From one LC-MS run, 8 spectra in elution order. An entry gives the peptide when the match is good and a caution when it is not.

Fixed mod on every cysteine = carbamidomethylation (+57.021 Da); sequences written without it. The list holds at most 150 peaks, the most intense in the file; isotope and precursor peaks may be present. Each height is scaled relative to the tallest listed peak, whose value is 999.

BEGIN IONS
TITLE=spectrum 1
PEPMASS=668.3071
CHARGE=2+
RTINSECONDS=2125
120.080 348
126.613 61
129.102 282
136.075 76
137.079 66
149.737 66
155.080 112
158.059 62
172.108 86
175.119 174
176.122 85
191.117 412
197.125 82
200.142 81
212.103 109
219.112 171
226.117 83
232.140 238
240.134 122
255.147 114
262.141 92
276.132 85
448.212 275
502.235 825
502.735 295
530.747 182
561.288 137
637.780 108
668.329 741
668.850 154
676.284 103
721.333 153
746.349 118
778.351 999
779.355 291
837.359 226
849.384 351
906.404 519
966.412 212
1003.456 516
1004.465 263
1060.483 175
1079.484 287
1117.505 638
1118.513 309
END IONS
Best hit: AFGGPGAGCISEGR - near certain, 99%
Explained intensity: 70% | Taxon: Homo sapiens | Residues the ladder does not order: A1-F2, S11-E12
Identified fragments: immonium F = 120.08, GP internal = 155.08, y1 = 175.12, a2 = 191.12, GGP internal = 212.10, b2 = 219.11, PGA internal = 226.12, y2 = 232.14, b3 = 276.13, y4 = 448.21, y10++ = 502.24, y10++ 13C = 502.74, y11++ = 530.75, y5 = 561.29, y6 = 721.33, y7 = 778.35, y7 13C = 779.36, y8 = 849.38, y9 = 906.40, y10 = 1003.46, y10 13C = 1004.47, y11 = 1060.48, y12 = 1117.51, y12 13C = 1118.51

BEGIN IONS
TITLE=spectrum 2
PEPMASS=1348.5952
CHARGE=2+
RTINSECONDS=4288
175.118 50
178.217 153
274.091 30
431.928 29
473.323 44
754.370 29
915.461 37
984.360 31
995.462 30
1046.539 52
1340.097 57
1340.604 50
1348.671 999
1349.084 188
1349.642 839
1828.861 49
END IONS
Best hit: DEFTNTCPADQEIEHAYSDVAKR - toss-up, 60%
Identified fragments: y1 = 175.12, y4 = 473.32, y9 = 1046.54, precursor-NH3++ = 1340.10, precursor-NH3++ 13C = 1340.60, y16 = 1828.86

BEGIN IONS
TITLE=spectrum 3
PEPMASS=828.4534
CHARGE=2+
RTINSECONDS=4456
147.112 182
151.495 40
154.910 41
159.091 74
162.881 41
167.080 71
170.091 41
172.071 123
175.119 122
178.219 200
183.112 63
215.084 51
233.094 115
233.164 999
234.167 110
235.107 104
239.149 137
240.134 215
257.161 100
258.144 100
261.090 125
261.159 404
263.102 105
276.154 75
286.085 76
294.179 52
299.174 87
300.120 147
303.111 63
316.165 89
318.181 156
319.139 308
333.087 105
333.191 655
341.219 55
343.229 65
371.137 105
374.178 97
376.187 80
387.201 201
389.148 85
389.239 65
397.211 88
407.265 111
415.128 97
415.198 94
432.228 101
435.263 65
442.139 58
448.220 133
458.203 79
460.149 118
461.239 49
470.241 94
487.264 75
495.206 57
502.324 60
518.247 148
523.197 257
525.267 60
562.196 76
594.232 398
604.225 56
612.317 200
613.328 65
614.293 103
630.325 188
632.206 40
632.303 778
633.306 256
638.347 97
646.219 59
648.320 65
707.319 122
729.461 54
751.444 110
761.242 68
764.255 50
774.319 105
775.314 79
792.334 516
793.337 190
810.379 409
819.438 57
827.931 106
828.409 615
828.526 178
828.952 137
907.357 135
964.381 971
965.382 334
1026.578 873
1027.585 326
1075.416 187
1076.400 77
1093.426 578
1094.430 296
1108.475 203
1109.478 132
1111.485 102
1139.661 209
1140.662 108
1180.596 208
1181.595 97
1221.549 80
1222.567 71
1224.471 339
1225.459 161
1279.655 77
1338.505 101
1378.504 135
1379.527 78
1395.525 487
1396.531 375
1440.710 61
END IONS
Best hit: EMQKLPEAVQLIEK - near certain, 99%
Explained intensity: 14% | Taxon: Homo sapiens | Residues the ladder does not order: E1-M2, P6-Q10
Identified fragments: y1 = 147.11, a2 = 233.09, y2-H2O = 258.14, b2 = 261.09, y2 = 276.15, b3-H2O = 371.14, b3 = 389.15, y3 = 389.24, y4 = 502.32, b5-H2O = 612.32, b5 = 630.33, y9 = 1026.58, y9 13C = 1027.59, y10 = 1139.66, y10 13C = 1140.66
Probably co-isolated: LFGNMEGDCPSDWK (2+, m/z 828.34): b2 = 261.16, b3 = 318.18, y2 = 333.19, y3 = 448.22, y5 = 632.30, y6 = 792.33, y7 = 907.36, y8 = 964.38, y9 = 1093.43, y11 = 1338.51, y12 = 1395.53

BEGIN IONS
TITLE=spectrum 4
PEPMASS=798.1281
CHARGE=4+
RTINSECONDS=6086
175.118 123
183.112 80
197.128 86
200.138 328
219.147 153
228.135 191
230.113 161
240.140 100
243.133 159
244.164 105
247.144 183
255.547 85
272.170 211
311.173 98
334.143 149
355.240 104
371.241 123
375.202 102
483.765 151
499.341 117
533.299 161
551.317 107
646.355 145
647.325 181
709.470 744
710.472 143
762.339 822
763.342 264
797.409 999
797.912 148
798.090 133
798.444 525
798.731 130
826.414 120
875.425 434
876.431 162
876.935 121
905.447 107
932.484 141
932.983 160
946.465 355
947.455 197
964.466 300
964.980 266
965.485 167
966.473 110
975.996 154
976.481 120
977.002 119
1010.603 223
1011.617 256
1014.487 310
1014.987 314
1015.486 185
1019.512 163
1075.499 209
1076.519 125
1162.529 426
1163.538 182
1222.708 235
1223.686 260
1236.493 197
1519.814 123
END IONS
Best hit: RDDFLDLAESPNASDTECSDEIPLKVPR - very likely, 90%
Explained intensity: 42% | Taxon: Homo sapiens | Residues the ladder does not order: R1-L5, P11-I22, P23-L24
Identified fragments: y1 = 175.12, VP internal = 197.13, EI internal = 243.13, y2 = 272.17, y6++ = 355.24, y3 = 371.24, y4 = 499.34, b5 = 647.33, y6 = 709.47, y6 13C = 710.47, b6 = 762.34, b6 13C = 763.34, b7 = 875.43, b7 13C = 876.43, b8 = 946.47, y18++ = 1014.49, y18++ 13C = 1014.99, y18++ 13C2 = 1015.49, b9 = 1075.50, b10 = 1162.53, b10 13C = 1163.54

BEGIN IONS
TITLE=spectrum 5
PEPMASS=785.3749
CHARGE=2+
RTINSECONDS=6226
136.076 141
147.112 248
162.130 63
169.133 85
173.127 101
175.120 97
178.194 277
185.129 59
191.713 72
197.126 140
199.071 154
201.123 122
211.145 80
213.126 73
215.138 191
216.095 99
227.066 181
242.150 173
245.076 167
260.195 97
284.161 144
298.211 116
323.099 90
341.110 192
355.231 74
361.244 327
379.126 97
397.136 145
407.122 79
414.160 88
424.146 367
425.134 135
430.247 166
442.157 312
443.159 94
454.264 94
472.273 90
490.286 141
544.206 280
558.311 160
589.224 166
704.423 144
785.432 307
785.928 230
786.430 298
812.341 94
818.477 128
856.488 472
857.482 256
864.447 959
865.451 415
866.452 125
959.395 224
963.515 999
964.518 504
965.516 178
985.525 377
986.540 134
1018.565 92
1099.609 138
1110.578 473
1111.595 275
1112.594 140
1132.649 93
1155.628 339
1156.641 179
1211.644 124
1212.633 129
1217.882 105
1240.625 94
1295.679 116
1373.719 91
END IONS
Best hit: EDNTFVCTLETLK - near certain, 99%
Explained intensity: 45% | Taxon: Homo sapiens | Residues the ladder does not order: E1-D2, T8-L9
Identified fragments: y1 = 147.11, TL-H2O internal = 197.13, TL internal = 215.14, NT internal = 216.10, b2-H2O = 227.07, b2 = 245.08, y2 = 260.20, b3-H2O = 341.11, y3 = 361.24, b4-H2O = 442.16, b4-H2O 13C = 443.16, y4-H2O = 472.27, y4 = 490.29, b5-H2O = 589.22, y6 = 704.42, y7 = 864.45, y7 13C = 865.45, y7 13C2 = 866.45, y8 = 963.52, y8 13C = 964.52, y8 13C2 = 965.52, y9 = 1110.58, y10 = 1211.64

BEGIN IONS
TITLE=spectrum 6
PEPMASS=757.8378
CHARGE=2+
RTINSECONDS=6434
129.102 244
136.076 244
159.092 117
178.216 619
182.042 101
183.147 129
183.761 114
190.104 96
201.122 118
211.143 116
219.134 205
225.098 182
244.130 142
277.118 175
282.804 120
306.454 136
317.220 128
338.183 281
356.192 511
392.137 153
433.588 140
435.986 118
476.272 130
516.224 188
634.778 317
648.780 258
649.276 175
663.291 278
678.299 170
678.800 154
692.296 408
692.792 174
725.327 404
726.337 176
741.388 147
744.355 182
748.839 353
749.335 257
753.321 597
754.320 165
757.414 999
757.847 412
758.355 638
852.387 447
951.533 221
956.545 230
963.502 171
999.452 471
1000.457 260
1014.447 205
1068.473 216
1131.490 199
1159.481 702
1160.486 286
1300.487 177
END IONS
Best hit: [-17.0265]-QIFEDHVFCHSL - near certain, 99%
Explained intensity: 52% | Taxon: Homo sapiens | Residues the ladder does not order: Q1-E4, D5-H6
Identified fragments: y2-H2O = 201.12, y2 = 219.13, HS internal = 225.10, FE internal = 277.12, y3-H2O = 338.18, y3 = 356.19, y4 = 516.22, b10++ = 648.78, b10++ 13C = 649.28, y5 = 663.29, b11++ = 692.30, b11++ 13C = 692.79, a6 = 725.33, y6-H2O = 744.36, precursor-H2O++ = 748.84, precursor-H2O++ 13C = 749.34, b6 = 753.32, b6 13C = 754.32, b7 = 852.39, b8 = 999.45, b8 13C = 1000.46, y8 = 1014.45, a9 = 1131.49, b9 = 1159.48, b9 13C = 1160.49

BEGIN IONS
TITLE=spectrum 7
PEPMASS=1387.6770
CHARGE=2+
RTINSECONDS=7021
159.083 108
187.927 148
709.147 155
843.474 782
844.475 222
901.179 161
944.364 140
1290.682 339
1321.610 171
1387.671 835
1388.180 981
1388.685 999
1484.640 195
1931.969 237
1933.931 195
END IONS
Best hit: YIGGCQVGSYVHYPTISTDMLSVVK - toss-up, 60%
Identified fragments: y12 = 1290.68, b12 = 1321.61, b13 = 1484.64

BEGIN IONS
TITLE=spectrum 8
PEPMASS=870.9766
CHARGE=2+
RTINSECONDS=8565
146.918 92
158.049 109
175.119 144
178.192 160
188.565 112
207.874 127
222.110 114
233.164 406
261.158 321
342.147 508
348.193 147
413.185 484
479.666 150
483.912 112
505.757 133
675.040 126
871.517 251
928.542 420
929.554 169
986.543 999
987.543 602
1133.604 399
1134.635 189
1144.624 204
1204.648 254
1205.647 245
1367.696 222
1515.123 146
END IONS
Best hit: FIIYAFPMLNITAAR - very likely, 90%
Explained intensity: 51% | Taxon: Homo sapiens | Residues the ladder does not order: F1-I2, P7-A14
Identified fragments: y1 = 175.12, a2 = 233.16, b2 = 261.16, IYA internal = 348.19, y9 = 986.54, y9 13C = 987.54, y10 = 1133.60, y11 = 1204.65, y11 13C = 1205.65, y12 = 1367.70

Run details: The sample under study is from Homo sapiens. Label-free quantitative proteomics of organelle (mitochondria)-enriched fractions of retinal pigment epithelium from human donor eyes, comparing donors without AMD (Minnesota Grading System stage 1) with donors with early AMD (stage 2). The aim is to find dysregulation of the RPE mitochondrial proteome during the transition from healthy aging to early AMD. Sample conditions: material: retinal pigment epithelium, organelle-enriched fraction; clinical group: early AMD (Minnesota Grading System stage 2). Digestion enzyme: trypsin. Spectra were acquired on Orbitrap Fusion Lumos.